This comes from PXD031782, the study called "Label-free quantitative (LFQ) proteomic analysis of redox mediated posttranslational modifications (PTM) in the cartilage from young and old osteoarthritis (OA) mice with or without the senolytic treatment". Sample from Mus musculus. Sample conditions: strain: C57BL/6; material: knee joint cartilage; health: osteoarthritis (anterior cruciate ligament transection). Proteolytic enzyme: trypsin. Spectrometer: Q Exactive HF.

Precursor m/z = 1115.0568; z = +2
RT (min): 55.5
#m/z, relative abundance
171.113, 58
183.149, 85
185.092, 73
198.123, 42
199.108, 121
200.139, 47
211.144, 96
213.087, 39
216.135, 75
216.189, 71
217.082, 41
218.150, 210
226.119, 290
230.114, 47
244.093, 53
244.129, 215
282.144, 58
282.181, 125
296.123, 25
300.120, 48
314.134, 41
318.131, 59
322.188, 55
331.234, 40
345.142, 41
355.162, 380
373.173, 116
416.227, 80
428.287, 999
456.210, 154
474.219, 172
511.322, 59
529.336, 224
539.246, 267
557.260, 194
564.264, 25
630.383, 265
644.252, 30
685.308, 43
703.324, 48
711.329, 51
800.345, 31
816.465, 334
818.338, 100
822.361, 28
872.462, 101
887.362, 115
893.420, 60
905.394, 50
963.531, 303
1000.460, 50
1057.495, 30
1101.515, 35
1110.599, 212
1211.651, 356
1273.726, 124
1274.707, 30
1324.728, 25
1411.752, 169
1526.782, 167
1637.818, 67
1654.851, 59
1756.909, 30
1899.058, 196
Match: [Carbamidomethyl]-VSETTQDSLTFFWTTPLAK
Chance of being right: 65%
Peaks accounted for:
y_2 218.150
y_3 331.234
y_4 428.287
y_5 529.336
y_6 630.383
y_7 816.465
y_8 963.531
y_9 1110.599
y_10 1211.651
y_11 1324.728
y_12 1411.752
y_13 1526.782
y_14 1654.851
b_2 244.129
b_3 373.173
b_4 474.219
b_6 703.324
b_8 905.394
y_2-H2O 200.139
y_5-H2O 511.322
y_14-NH3 1637.818
b_2-H2O 226.119
b_3-H2O 355.162
b_4-H2O 456.210
b_5-H2O 557.260
b_6-H2O 685.308
b_7-H2O 800.345
b_9-H2O 1000.460
b_10-H2O 1101.515
a_2 216.135
int. TP-CO 171.113
int. PL-CO 183.149
int. TP 199.108
int. PL 211.144
int. SE 217.082
int. TQ 230.114
int. QD 244.093
int. PLA 282.181
int. SET-H2O 300.120
int. SET 318.131
int. TQD 345.142